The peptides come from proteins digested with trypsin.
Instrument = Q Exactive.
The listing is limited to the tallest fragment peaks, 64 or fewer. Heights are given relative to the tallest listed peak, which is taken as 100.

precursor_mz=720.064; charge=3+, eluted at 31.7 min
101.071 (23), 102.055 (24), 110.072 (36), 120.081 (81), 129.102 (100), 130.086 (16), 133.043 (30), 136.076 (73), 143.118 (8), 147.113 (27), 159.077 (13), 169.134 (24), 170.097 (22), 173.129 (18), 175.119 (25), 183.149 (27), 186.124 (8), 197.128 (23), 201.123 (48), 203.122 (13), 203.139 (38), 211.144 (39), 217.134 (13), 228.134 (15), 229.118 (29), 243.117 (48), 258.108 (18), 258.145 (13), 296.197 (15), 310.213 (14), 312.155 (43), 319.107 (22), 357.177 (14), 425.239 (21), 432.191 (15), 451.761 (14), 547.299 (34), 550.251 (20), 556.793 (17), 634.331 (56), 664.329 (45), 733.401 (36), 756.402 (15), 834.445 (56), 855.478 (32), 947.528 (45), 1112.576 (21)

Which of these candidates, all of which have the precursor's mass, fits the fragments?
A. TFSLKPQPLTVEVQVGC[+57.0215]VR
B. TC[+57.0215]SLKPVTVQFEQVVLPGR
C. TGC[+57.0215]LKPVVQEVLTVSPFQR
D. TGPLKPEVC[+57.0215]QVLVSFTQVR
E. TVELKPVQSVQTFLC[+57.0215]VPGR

C

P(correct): 99%
Labelled peaks:
- 101.071: Q immonium
- 102.055: E immonium
- 120.081: F immonium
- 133.043: C(cam) immonium
- 159.077: b2
- 175.119: y1
- 296.197: PVV internal
- 319.107: b3
- 357.177: VQE internal
- 432.191: b4
- 547.299: y4
- 556.793: b10++
- 634.331: y5
- 733.401: y6
- 756.402: b7
- 834.445: y7
- 855.478: b8
- 947.528: y8
- 1112.576: b10